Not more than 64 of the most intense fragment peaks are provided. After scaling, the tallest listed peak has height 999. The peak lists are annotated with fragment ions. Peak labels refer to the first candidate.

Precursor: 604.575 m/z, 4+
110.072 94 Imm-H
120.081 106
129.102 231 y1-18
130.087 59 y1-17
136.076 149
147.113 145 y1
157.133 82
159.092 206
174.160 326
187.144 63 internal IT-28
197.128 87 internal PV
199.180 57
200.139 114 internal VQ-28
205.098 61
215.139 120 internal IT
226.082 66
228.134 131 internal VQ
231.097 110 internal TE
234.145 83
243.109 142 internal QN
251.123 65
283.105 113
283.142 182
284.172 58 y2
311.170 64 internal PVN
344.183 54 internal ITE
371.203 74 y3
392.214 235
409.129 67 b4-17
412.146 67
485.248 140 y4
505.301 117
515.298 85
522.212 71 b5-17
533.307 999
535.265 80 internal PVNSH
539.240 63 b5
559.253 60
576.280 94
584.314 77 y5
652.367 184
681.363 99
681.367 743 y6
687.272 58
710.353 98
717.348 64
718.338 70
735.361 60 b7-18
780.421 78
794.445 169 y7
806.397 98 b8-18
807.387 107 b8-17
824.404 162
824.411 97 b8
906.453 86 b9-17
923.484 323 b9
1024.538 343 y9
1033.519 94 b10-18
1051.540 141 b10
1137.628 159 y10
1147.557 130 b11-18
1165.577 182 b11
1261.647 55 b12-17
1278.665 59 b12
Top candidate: QCGHLITAVQNIITELPVNSHK - 0.99
PTMs: none | Chemical formula: C105H175N31O32S | Monoisotopic mass: 2414.2740 Da | Bonds covered: 14 of 21 | Protein match: Ankyrin repeat, SAM and basic leucine zipper domain-containing protein 1 (Asz1, Q8VD46) | Protein positions: 366-387 | Species: Mus musculus | Measured neutral mass: 2414.271 Da | Stretches of unproven order: Q1-L5, I6-A8, T14-E15

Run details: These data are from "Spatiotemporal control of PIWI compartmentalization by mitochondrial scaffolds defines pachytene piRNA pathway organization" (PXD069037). Derived from Mus musculus. The sample: material: testis; genotype: wild type; time: adult; extract: immunoprecipitate. Cleavage enzyme: trypsin. Instrument used: Q Exactive. These are deconvoluted peaks, so an ion of higher charge, the precursor included, can appear at its 1+ m/z.